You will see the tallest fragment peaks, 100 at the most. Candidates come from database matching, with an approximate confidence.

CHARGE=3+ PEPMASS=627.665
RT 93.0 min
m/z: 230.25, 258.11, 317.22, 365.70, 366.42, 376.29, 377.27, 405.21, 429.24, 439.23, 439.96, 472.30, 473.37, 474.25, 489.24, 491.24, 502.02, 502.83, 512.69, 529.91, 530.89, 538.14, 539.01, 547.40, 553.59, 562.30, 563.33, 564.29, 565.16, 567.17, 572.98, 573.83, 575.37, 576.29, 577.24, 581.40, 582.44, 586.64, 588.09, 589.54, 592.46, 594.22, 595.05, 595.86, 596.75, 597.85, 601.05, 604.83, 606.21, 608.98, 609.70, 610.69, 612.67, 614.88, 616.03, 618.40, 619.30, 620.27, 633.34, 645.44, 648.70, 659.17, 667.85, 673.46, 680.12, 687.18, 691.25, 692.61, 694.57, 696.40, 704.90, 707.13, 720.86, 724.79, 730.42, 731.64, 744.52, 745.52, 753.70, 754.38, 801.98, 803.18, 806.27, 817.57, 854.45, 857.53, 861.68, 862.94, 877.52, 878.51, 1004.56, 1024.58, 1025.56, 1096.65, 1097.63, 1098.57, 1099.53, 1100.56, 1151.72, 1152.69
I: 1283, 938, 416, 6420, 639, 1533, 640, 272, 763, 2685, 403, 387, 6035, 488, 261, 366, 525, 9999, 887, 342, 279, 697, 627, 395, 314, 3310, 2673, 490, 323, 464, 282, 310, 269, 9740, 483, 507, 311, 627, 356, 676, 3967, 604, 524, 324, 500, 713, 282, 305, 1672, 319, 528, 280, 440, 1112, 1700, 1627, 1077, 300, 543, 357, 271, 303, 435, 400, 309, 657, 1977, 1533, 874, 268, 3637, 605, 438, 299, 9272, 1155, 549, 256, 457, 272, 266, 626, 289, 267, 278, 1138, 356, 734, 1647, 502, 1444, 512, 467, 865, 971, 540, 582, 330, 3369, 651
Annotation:
m/z 376.29: y1 +K[+229.1629]
m/z 473.37: y2 +P
m/z 633.34: y3 +C[+57.0215]
m/z 730.42: y4 +P
m/z 365.70: y4²⁺
m/z 877.52: y5 +F
m/z 439.23: y5²⁺
m/z 1024.58: y6 +M[+15.9949]
m/z 512.69: y6²⁺
m/z 581.40: b3 +[+229.1629]-HVD
m/z 694.57: b4 +I
m/z 857.53: b5 +Y
m/z 429.24: b5²⁺
m/z 1004.56: b6 +M[+15.9949]
m/z 502.83: b6²⁺
m/z 1151.72: b7 +F
m/z 576.29: b7²⁺
m/z 704.90: b9²⁺ +PC[+57.0215]
m/z 616.03: b8-H2O²⁺
m/z 474.25: y2 isotope
m/z 878.51: y5 isotope
m/z 1152.69: b7 isotope
Best match: [+229.1629]-HVDIYM[+15.9949]FPC[+57.0215]PK[+229.1629] (prob. 0.99)
Modifications: a TMT 6/10/11-plex tag on the N-terminus, oxidation on M6, carbamidomethylation on C9 and a TMT 6/10/11-plex tag on K11
Formula: C81[13C]8H135N17[15N]2O21S2
Explained intensity: 56%
Cleavages seen: 8 of 10
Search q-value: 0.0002
Protein match: Glycoside hydrolase family 25 protein (PAPYR_7846, A0ABQ8UC13)
Position in protein: 71-81
Taxon: Paratrimastix pyriformis

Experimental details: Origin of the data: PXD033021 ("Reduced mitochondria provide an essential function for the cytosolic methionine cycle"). Organism: Paratrimastix pyriformis. Conditions of this sample: material: cells; tmt channels: differential centrifugation subcellular fractions (LOPIT). enzyme=trypsin. The peptide ions were fragmented by CID; the mass spectrometer was Orbitrap Fusion. Fragment m/z values are accurate only to about 0.5.